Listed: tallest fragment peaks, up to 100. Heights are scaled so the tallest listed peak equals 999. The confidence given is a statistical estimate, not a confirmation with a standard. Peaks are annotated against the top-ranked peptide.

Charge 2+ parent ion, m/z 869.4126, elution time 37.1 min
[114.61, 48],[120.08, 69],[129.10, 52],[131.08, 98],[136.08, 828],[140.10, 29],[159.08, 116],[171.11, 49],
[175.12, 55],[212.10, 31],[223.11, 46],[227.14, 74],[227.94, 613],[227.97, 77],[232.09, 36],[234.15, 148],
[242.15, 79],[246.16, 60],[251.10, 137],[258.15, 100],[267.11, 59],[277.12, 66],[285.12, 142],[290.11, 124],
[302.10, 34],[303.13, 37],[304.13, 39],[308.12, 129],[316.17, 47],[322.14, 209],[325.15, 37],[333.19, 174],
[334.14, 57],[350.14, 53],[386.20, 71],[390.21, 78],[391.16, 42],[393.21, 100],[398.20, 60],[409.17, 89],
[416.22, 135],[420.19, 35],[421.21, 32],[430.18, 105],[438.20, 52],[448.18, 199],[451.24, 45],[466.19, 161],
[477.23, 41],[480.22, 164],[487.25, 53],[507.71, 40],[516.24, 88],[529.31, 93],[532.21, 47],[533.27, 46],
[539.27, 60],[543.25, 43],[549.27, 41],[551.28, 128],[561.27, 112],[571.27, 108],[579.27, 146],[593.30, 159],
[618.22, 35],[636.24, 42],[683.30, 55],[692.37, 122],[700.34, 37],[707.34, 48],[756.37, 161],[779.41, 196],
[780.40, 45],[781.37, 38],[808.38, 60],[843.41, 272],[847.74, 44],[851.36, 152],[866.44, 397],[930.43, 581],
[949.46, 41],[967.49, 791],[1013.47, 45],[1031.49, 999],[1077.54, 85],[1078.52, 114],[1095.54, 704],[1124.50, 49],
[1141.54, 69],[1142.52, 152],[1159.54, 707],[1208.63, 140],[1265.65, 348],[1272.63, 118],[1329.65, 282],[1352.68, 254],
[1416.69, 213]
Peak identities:
175.12: y1 +R
246.16: y2 +A
333.19: y3 +S
480.22: y4 +M[+15.9949]
756.37: y6 +YL
843.41: y7 +S
930.43: y8 +S
1031.49: y9 +T
516.24: y9^2+
1159.54: y10 +Q
1272.63: y11 +L
1329.65: y12 +G
1416.69: y13 +S
159.08: b2 +SA
322.14: b3 +Y
409.17: b4 +S
466.19: b5 +G
579.27: b6 +L
707.34: b7 +Q
808.38: b8 +T
316.17: y3-NH3
529.31: y5-CH4SO
692.37: y6-CH4SO
779.41: y7-CH4SO
866.44: y8-CH4SO
967.49: y9-CH4SO
1013.47: y9-H2O
1095.54: y10-CH4SO
1141.54: y10-H2O
1142.52: y10-NH3
571.27: y10-H2O^2+
1208.63: y11-CH4SO
1265.65: y12-CH4SO
1352.68: y13-CH4SO
781.37: y14-H2O^2+
304.13: b3-H2O
391.16: b4-H2O
448.18: b5-H2O
561.27: b6-H2O
131.08: a2
438.20: a5
551.28: a6
780.40: a8
171.11: int GL
223.11: int YS-CO
242.15: int LQ
251.10: int YS
258.15: int SGL
290.11: int YSG-H2O
308.12: int YSG
386.20: int SGLQ
421.21: int YSGL
136.08: imm. Y
Assignment: SAYSGLQTSSYLM[+15.9949]SAR (prob. 0.99)
Mods: oxidation on M13; Calculated mass: 1736.8039 Da; Matched intensity: 76%; Source protein: Neurofilament light polypeptide (Nefl, G5BYB0); Residues: 423-438; Taxon: Heterocephalus glaber; Neutral mass: 1736.811 Da; Residues whose order the peaks leave open: S1-A2, Y11-L12

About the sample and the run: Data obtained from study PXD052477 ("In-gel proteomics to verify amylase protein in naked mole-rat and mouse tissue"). The study's record names Mus musculus and Heterocephalus glaber. Conditions of this sample: extract: in-gel tryptic digest. Enzyme: trypsin. MS2 spectra: HCD, acquired on Orbitrap Exploris 480.